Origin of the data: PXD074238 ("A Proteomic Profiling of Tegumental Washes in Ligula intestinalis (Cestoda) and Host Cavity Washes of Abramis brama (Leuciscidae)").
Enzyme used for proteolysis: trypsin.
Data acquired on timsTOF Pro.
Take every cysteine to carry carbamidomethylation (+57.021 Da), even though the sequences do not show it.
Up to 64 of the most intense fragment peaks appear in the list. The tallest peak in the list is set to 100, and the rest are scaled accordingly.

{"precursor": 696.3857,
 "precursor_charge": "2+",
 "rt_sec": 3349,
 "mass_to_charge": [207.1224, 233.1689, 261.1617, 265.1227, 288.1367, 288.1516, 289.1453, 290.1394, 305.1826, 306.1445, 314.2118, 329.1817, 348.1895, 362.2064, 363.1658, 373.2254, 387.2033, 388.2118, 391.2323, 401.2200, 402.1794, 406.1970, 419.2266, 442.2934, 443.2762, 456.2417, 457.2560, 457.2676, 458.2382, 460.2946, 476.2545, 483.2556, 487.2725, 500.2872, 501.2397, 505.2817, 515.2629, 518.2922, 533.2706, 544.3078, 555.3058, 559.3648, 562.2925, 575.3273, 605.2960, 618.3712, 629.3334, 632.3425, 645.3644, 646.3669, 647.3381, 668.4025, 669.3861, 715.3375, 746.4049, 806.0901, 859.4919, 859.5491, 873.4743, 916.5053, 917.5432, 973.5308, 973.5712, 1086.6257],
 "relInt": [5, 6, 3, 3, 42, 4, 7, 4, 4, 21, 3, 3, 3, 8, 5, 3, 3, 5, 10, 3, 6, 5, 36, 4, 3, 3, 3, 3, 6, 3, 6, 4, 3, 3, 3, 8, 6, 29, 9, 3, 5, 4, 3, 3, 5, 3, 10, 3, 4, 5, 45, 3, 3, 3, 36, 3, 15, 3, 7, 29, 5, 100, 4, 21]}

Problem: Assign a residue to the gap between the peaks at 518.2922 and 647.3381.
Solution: They sit 129.0459 apart, and that matches glutamate (E) (residue mass 129.0426).

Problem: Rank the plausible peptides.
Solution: ASFLGGLVEVGGSAK
Probability: 99%
Next best: none

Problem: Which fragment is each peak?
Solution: {"b10": 973.5308, "y7": 647.3381, "b3-H2O": 288.1367, "y8": 746.4049, "b4": 419.2266, "y10": 916.5053, "y6": 518.2922, "b3": 306.1445, "y12": 1086.6257, "y9": 859.4919, "a4": 391.2323, "y7-H2O": 629.3334, "b6": 533.2706, "a6": 505.2817, "y4": 362.2064, "b6-H2O": 515.2629, "b5": 476.2545, "b5-H2O": 458.2382, "b7": 646.3669, "y3-NH3": 288.1516, "y3": 305.1826, "b4-H2O": 401.2200, "y6-H2O": 500.2872, "int. SFL": 348.1895, "y11²⁺": 487.2725, "int. FL": 261.1617}

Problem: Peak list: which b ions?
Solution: b3, b4, b5, b6, b7 and b10.

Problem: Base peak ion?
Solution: The ion b10 gives the peak at m/z 973.5308; it corresponds to the first 10 residues (ASFLGGLVEV), charge 1+.

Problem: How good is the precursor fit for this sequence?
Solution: A theoretical m/z of 696.3801 puts the error at +8.1 ppm.